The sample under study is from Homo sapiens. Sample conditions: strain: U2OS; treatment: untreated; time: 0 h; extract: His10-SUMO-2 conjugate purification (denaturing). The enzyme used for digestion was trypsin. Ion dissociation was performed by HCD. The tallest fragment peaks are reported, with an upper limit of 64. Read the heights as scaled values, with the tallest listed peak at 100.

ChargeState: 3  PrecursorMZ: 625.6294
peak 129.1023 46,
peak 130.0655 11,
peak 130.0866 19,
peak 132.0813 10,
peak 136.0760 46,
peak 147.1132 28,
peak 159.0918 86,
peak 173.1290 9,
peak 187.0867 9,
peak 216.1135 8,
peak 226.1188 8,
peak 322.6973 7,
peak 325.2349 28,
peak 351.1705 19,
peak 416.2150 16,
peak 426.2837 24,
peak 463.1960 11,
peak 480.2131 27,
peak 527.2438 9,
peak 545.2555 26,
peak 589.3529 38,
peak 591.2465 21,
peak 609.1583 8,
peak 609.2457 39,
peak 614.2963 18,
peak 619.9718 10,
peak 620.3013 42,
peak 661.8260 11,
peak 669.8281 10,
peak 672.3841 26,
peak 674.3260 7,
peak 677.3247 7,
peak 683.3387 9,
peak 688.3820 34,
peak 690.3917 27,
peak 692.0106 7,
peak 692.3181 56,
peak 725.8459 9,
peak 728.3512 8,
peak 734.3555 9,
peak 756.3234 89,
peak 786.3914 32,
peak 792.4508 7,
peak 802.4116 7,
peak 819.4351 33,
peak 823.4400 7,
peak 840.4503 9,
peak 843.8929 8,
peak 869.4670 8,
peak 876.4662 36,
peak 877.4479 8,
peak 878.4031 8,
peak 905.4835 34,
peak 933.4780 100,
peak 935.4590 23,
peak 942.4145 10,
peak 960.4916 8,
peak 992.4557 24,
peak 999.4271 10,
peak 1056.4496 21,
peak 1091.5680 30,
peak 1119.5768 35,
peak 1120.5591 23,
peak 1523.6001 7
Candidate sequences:
* VRAVYTEGGWFEEGM(ox)K 0.99
PTMs: oxidation on M15
Chemical formula: C84H123N21O26S
Precursor mass error: -0.3 ppm
Share of listed intensity explained: 66%
From protein: Lethal(3)malignant brain tumor-like protein 2 (L3MBTL2, Q969R5)
Position in protein: 418-433
Precursor neutral mass: 1873.866 Da
Residues whose order the peaks leave open: V1-V4, G14-M15
Peak assignments:
y1+ +K	147.11
y3+ +GM(ox)	351.17
y4+ +E	480.21
y5+ +E	609.25
y6+ +F	756.32
y7+ +W	942.41
y8+ +G	999.43
y9+ +G	1056.45
b4+	426.28
b5+ +Y	589.35
b6+ +T	690.39
b7+ +E	819.44
b8+ +G	876.47
b9+ +G	933.48
b10+ +W	1119.58
y1-H2O+	129.10
y1-NH3+	130.09
y4-CH4SO+	416.22
y5-CH4SO+	545.26
y5-H2O+	591.25
y7-CH4SO+	878.40
y7-NH3++	463.20
y9-CH4SO+	992.46
b6-H2O+	672.38
b7-NH3+	802.41
a9+	905.48
a10+	1091.57
immonium Y	136.08
immonium W	159.09